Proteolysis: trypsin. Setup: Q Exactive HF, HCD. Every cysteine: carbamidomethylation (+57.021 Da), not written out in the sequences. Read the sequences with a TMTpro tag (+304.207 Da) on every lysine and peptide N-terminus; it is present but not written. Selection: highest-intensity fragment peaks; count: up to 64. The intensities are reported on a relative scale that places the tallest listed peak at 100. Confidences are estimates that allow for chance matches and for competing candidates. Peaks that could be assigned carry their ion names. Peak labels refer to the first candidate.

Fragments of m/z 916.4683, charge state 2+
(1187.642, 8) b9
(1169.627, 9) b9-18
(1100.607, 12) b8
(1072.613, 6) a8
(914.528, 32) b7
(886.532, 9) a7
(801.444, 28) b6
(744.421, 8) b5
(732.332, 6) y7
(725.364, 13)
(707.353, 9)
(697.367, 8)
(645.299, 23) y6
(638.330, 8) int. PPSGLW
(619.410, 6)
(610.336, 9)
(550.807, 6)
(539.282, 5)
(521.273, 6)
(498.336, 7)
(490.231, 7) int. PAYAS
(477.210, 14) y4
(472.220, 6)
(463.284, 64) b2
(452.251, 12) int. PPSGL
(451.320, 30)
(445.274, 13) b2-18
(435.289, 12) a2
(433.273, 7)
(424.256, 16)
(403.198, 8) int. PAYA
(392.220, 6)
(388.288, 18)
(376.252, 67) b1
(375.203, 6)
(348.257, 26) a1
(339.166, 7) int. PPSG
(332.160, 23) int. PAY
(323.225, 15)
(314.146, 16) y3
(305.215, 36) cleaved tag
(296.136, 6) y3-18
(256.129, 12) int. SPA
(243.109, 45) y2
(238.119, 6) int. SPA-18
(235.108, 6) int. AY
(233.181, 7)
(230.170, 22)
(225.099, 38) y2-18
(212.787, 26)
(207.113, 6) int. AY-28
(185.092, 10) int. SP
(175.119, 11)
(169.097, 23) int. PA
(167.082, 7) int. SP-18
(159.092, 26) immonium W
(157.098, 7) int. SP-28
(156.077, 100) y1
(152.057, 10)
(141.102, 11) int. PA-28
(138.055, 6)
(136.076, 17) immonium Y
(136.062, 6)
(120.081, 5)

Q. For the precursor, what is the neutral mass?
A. That works out to 1830.922 Da: (m/z − 1.00728) × 2.

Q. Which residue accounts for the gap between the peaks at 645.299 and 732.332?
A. The match is serine (S): gap 87.033, residue mass 87.032.

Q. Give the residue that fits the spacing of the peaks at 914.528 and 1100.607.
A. gap=186.079; residue=tryptophan (W); residue mass=186.079

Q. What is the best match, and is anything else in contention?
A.
#1 ASPPSGLWSPAYASH | 0.99

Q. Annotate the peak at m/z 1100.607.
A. Peak at m/z 1100.607, assigned b8: the first 8 residues (ASPPSGLW), charge 1+.

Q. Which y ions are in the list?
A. y1, y2, y3, y4, y6 and y7.